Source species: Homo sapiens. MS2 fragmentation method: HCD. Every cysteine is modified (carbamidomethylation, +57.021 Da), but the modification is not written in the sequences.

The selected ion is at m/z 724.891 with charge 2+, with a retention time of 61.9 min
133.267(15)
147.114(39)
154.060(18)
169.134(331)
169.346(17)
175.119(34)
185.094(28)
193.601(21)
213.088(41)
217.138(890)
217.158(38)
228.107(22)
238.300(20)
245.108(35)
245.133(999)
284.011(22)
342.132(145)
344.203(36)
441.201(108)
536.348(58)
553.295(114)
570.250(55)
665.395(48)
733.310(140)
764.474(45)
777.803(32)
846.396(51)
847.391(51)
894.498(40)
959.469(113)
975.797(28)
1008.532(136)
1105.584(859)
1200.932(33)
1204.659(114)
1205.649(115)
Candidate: IMVPDEVEYLLK, probability 99%
PTMs: none
Elemental formula: C67H109N13O20S
Intensity explained: 77%
Species: Homo sapiens
Observed mass: 1447.767 Da
Peaks accounted for:
* 245.133 = b2
* 217.138 = a2
* 1105.584 = y9
* 342.132 = int PDE
* 733.310 = int PDEVEY
* 1008.532 = y8
* 1204.659 = y10
* 553.295 = y9 2+
* 441.201 = int VPDE
* 536.348 = y4
* 665.395 = y5
* 213.088 = int PD
* 147.114 = y1
* 344.203 = b3
* 185.094 = int PD-CO